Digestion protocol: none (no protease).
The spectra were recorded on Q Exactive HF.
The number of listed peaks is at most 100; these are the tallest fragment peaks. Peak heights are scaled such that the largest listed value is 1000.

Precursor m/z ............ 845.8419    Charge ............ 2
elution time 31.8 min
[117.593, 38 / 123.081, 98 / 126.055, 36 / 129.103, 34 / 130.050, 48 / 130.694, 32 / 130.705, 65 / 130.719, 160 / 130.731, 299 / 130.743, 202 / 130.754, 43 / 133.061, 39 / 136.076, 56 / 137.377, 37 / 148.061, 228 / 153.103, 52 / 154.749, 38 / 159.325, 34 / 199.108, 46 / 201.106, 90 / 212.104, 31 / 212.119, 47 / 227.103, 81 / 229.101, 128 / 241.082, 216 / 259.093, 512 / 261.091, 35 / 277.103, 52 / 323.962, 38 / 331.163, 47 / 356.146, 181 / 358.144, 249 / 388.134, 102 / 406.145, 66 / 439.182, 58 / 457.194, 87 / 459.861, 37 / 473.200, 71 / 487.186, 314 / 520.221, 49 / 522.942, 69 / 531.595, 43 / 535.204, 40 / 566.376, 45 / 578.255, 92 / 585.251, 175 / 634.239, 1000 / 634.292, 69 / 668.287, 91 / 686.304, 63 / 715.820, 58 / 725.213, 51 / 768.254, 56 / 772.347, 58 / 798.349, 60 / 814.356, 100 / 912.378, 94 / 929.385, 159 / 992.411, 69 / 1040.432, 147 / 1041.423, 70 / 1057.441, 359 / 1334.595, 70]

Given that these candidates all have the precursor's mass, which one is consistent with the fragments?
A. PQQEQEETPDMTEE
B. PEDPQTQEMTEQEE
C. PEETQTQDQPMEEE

Chosen: C (PEETQTQDQPMEEE).

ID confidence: 0.99
Fragment matches: 130.050 is y1-H2O | 148.061 is y1 | 199.108 is a2 | 201.106 is internal-PM-CO | 227.103 is b2 | 229.101 is internal-PM | 259.093 is y2-H2O | 261.091 is internal-ME | 277.103 is y2 | 331.163 is internal-TQT | 356.146 is b3 | 358.144 is internal-PME | 388.134 is y3-H2O | 406.145 is y3 | 439.182 is b4-H2O | 457.194 is b4 | 473.200 is internal-QTQD | 487.186 is internal-PMEE | 585.251 is b5 | 634.239 is y5 | 668.287 is b6-H2O | 686.304 is b6 | 814.356 is b7 | 929.385 is b8 | 1057.441 is b9